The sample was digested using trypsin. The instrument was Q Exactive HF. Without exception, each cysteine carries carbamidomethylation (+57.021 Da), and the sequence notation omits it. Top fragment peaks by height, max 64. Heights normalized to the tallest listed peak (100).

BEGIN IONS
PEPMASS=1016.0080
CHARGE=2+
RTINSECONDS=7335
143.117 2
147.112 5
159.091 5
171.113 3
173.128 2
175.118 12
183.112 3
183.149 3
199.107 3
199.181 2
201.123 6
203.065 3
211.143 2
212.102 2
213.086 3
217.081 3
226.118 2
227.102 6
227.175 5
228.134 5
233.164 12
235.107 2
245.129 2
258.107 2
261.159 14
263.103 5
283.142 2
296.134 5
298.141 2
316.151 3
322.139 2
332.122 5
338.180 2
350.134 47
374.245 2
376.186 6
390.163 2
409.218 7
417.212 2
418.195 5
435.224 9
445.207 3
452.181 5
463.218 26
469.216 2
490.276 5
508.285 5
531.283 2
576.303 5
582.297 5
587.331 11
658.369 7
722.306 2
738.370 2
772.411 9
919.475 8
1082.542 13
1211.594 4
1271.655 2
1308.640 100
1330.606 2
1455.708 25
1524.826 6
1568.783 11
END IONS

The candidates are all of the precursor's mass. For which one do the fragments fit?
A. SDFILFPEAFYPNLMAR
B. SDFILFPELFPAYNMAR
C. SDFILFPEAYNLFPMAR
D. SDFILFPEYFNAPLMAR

Choice D, SDFILFPEYFNAPLMAR. Ion matches (b and y): 11 for A, 10 for B, 10 for C and 15 for D.

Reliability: almost certain
Explained peaks: {"y1": 175.118, "y4": 490.276, "y5": 587.331, "y6": 658.369, "y7": 772.411, "y8": 919.475, "y9": 1082.542, "y10": 1211.594, "y11": 1308.640, "y12": 1455.708, "y13": 1568.783, "b2": 203.065, "b3": 350.134, "b4": 463.218, "b5": 576.303, "b3-H2O": 332.122, "b4-H2O": 445.207, "a3": 322.139, "a4": 435.224, "internal-PL-CO": 183.149, "internal-PE-CO": 199.107, "internal-IL-CO": 199.181, "internal-PL": 211.143, "internal-PE": 227.102, "internal-IL": 227.175, "internal-FI-CO": 233.164, "internal-DF-CO": 235.107, "internal-FP": 245.129, "internal-FI": 261.159, "internal-DF": 263.103, "internal-NAP": 283.142, "internal-FIL": 374.245, "internal-DFI": 376.186, "internal-PEY": 390.163}